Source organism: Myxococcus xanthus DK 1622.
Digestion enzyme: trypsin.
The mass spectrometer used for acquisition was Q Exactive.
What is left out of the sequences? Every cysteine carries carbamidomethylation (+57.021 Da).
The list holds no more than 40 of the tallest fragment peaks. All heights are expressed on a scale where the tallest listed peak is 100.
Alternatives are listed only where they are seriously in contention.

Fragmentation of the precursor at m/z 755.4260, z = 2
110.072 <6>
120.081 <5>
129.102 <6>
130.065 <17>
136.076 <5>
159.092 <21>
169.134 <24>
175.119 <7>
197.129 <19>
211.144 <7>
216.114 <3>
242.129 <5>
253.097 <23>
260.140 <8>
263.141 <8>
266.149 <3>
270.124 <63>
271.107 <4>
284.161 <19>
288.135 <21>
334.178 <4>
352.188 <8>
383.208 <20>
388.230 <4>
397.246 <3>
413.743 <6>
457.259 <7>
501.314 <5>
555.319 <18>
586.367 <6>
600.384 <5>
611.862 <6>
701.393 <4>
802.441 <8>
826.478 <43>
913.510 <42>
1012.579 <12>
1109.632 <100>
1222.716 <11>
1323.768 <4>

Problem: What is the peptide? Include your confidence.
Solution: {"WTLPVSPEVIAAAR": "99%"}

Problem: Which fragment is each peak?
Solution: 175.119 is y1 | 388.230 is y4 | 501.314 is y5 | 600.384 is y6 | 826.478 is y8 | 413.743 is y8²⁺ | 913.510 is y9 | 457.259 is y9²⁺ | 1012.579 is y10 | 1109.632 is y11 | 555.319 is y11²⁺ | 1222.716 is y12 | 611.862 is y12²⁺ | 1323.768 is y13 | 288.135 is b2 | 270.124 is b2-H2O | 383.208 is b3-H2O | 260.140 is a2 | 169.134 is int(PV-CO) | 197.129 is int(PV) | 211.144 is int(LP) | 266.149 is int(PVS-H2O) | 284.161 is int(PVS) | 397.246 is int(LPVS) | 159.092 is immonium W

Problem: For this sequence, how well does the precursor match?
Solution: With a calculated m/z of 755.4248, the error comes to +1.5 ppm.

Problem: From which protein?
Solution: Methyltransferase type 11 domain-containing protein (MXAN_4369, Q1D481), residues 25 to 38.

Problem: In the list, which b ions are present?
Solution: b2.

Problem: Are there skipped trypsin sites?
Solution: None present.